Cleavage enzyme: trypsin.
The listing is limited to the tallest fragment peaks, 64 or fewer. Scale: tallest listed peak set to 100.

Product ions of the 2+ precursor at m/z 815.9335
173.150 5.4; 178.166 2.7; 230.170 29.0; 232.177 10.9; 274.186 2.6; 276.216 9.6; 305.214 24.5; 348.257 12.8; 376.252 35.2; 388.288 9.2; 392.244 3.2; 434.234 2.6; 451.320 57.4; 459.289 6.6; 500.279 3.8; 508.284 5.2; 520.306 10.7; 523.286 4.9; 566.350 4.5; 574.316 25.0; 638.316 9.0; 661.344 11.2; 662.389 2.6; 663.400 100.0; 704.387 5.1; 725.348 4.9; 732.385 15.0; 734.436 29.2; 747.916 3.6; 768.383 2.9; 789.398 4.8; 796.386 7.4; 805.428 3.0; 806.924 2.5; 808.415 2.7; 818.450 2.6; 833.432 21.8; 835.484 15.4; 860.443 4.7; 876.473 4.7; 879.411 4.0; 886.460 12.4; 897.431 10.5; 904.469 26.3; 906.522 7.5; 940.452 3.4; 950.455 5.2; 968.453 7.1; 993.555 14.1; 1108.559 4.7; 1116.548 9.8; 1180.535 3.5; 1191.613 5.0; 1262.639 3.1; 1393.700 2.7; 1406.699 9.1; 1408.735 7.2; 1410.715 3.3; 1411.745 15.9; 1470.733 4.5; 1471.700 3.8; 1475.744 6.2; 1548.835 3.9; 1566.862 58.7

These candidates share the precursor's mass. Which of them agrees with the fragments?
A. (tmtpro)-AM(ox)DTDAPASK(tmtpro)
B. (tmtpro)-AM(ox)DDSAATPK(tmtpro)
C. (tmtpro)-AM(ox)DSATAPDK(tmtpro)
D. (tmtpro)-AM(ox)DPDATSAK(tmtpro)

Candidate C: (tmtpro)-AM(ox)DSATAPDK(tmtpro). The b and y ions that match come to 7 for A, 7 for B, 13 for C and 7 for D.

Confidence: confident
Ions assigned: tag ion = 305.214; a1+ = 348.257; b1+ = 376.252; y1+ = 451.320; b2-CH4SO+ = 459.289; b2+ = 523.286; y2+ = 566.350; b3-CH4SO+ = 574.316; b3+ = 638.316; b4-CH4SO+ = 661.344; y3+ = 663.400; b4+ = 725.348; b5-CH4SO+ = 732.385; y4+ = 734.436; a5+ = 768.383; b5+ = 796.386; p-H2O++ = 806.924; y5-NH3+ = 818.450; b6-CH4SO+ = 833.432; y5+ = 835.484; b6+ = 897.431; b7-CH4SO+ = 904.469; y6+ = 906.522; b7-H2O+ = 950.455; y7+ = 993.555; b9-CH4SO+ = 1116.548; y9-CH4SO+ = 1191.613